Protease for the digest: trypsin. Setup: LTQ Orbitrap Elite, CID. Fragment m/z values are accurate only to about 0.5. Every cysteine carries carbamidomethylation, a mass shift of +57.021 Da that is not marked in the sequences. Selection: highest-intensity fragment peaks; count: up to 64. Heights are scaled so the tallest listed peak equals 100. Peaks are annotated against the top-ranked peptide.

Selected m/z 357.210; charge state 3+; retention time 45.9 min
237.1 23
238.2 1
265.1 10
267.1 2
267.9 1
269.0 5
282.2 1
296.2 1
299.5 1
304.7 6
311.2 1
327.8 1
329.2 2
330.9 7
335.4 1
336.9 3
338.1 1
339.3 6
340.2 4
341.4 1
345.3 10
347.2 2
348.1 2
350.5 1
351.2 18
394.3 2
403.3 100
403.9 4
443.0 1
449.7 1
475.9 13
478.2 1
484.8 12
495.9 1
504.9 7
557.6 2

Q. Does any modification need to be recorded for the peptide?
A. No, there is none to report.

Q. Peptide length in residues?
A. Residue count: 8.

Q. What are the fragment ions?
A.
| m/z | ion |
|---|---|
| 403.3 | y6++ |
| 237.1 | a2+ |
| 351.2 | parent-H2O+++ |
| 475.9 | y7-H2O++ |
| 484.8 | y7++ |
| 265.1 | b2+ |
| 348.1 | b3-H2O+ |

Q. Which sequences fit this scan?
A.
* TYTLIFRR [near certain]